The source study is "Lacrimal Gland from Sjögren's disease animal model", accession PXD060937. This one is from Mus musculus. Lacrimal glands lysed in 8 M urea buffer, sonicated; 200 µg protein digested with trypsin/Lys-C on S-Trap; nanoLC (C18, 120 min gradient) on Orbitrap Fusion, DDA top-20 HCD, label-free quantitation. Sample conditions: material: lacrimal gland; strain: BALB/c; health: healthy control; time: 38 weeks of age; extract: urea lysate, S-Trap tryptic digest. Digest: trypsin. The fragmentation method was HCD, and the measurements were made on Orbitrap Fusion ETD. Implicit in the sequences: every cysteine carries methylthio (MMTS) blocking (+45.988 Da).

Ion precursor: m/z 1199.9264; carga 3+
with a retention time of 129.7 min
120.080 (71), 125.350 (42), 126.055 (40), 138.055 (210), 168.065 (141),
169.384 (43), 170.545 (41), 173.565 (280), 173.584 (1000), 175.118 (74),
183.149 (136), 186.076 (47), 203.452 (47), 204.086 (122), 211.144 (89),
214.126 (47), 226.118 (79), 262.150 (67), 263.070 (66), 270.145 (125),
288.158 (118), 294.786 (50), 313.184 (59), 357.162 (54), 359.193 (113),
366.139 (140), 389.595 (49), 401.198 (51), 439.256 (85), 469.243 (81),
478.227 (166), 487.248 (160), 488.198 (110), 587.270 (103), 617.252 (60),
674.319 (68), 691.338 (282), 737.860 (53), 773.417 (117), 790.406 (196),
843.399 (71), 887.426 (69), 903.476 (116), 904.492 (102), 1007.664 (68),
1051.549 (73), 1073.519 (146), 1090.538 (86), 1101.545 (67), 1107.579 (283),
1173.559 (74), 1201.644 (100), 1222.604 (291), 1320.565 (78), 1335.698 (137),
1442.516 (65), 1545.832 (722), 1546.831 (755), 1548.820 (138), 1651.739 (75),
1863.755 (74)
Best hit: SSLAQPQMMVVSDVADM[Oxidation]FVPLLDGFLVNVSESR (prob. 85%); alternatively anything else (prob. 15%)
PTMs: oxidation on M17; Error: +0.2 ppm; Matched intensity: 59%; Taxon: Mus musculus; Observed mass: 3596.757 Da
Fragment annotation: 120.080 Imm-F, 175.118 y1, 183.149 PL-CO internal, 211.144 PL internal, 226.118 QP internal, 262.150 y2, 263.070 DM[Oxidation] internal, 270.145 b3-H2O, 288.158 b3, 357.162 PQM internal, 359.193 b4, 439.256 PLLD internal, 469.243 b5-H2O, 478.227 y4, 487.248 b5, 488.198 PQMM internal, 587.270 PQMMV internal, 674.319 y6-NH3, 691.338 y6, 773.417 y14++, 790.406 y7, 843.399 b8, 903.476 y8, 1073.519 b10, 1090.538 y10-NH3, 1107.579 y10, 1222.604 y11, 1335.698 y12, 1545.832 y14, 1546.831 y14 13C